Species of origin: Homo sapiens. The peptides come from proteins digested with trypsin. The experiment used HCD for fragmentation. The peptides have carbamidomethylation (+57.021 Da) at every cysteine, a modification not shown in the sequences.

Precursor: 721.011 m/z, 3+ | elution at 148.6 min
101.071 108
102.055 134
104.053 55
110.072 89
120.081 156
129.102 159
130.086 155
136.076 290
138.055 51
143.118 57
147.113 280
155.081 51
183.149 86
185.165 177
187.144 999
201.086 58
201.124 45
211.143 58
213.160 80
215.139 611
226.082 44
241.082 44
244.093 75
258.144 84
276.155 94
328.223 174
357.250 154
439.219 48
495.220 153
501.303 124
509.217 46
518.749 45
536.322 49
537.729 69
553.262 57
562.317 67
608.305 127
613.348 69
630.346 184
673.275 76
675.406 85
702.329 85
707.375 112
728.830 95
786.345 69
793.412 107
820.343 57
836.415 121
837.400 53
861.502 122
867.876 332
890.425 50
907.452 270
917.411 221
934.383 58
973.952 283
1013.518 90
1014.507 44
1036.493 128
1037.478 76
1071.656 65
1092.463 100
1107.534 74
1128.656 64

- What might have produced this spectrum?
  TLLVYDMNLREMENYEK [probable]

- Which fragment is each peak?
  102.055: imm E
104.053: imm M
129.102: y1-H2O
130.086: y1-NH3
136.076: imm Y
147.113: y1
185.165: LV-CO internal
187.144: a2
213.160: LV internal
215.139: b2
226.082: EN-H2O internal
244.093: EN internal
258.144: y2-H2O
276.155: y2
328.223: b3
439.219: y3
553.262: y4
728.830: y11++
786.345: y12++
836.415: b7
867.876: y13++
917.411: y14++
973.952: y15++

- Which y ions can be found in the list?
  y1, y2, y3, y4, y11, y12, y13, y14 and y15.

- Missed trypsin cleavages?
  1 missed, following R10.

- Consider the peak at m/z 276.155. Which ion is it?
  m/z 276.155 is due to y2, that is, the last 2 residues (EK), charge 1+.

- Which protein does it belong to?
  THO complex subunit 7 (THOC7, Q6I9Y2), residues 67 to 83.